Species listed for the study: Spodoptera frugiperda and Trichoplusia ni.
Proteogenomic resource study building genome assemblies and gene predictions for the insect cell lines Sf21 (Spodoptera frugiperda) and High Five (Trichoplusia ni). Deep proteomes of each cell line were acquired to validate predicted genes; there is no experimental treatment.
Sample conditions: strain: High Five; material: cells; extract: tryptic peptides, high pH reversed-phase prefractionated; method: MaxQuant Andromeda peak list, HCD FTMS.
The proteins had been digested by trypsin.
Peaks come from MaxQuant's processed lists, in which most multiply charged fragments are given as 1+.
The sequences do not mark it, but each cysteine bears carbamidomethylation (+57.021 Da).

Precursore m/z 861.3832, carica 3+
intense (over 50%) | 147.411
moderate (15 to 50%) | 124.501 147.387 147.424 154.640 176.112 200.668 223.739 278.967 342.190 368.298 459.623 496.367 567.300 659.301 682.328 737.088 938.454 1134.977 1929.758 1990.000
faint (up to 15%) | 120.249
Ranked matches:
1. RNAPQDQQIENEQEQDGEDNPK (tentative)
Peaks accounted for: y6 at 659.301, b3 at 342.190, b5 at 567.300, b6 at 682.328, b8 at 938.454